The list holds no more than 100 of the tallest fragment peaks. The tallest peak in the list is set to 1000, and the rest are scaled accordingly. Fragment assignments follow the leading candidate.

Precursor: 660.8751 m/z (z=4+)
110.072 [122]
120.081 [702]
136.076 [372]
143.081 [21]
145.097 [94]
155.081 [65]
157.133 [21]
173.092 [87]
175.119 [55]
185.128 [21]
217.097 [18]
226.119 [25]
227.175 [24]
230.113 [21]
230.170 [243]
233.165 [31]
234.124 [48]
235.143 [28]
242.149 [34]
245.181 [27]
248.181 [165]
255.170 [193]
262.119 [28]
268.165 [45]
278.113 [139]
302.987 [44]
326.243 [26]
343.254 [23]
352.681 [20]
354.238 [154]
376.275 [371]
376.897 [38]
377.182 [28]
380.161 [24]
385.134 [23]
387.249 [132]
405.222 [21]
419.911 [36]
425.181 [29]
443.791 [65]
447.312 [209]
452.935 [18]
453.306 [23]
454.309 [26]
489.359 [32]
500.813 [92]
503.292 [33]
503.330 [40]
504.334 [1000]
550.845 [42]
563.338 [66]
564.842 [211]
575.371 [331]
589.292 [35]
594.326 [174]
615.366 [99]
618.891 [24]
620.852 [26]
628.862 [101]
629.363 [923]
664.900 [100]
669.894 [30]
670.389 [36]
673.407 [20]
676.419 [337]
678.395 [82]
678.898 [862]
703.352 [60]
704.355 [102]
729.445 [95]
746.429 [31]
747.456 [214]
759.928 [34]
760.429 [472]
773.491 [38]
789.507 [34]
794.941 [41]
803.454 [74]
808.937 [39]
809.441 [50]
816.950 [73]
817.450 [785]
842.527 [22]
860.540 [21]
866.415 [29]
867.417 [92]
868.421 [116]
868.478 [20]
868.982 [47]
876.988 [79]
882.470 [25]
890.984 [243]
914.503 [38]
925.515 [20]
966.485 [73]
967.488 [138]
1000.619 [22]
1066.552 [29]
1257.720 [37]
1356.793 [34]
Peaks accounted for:
120.081 → F immonium
136.076 → Y immonium
145.097 → int AT-CO
155.081 → int AT-H2O
157.133 → int LA-CO
173.092 → int AT
185.128 → int LA
230.113 → int TAG
230.170 → intact tag
234.124 → int NF-CO
262.119 → int NF
278.113 → int YN
376.275 → y1
377.182 → int VYN
387.249 → b3++
425.181 → int YNF
443.791 → b4++
447.312 → y2
500.813 → b5++
504.334 → y3
564.842 → b6++
575.371 → y4
620.852 → b7-NH3++
629.363 → b7++
669.894 → b8-H2O++
670.389 → b8-NH3++
676.419 → y5
678.898 → b8++
729.445 → y6-H2O
747.456 → y6
760.429 → b9++
773.491 → b3
808.937 → b10-NH3++
809.441 → b10-NH3++ iso1
817.450 → b10++
842.527 → y7-H2O
860.540 → y7
882.470 → b11-NH3++
890.984 → b11++
1000.619 → b5
1257.720 → b7
1356.793 → b8
Proposed peptide: [TMT6plex]-AK[TMT6plex]DINQEVYNFLATAGAK[TMT6plex]
Reliability: 0.99
Modified residues: a TMT 6/10/11-plex tag on the N-terminus, a TMT 6/10/11-plex tag on K2 and a TMT 6/10/11-plex tag on K18
Chemical formula: C111[13C]12H197N26[15N]3O34
Precursor error: -6.7 ppm
Explained intensity: 73%
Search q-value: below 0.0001
Source protein: Aconitate hydratase, mitochondrial (ACO2, A0A9L0RDF4)
Location: 174-191
Species: Equus caballus
Neutral mass: 2639.471 Da

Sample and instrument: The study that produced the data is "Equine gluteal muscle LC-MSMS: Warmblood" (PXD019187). Sample organism: Equus caballus. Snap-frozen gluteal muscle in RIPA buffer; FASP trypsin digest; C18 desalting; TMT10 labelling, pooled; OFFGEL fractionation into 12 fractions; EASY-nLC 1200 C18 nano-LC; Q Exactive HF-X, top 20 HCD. The protease here was trypsin.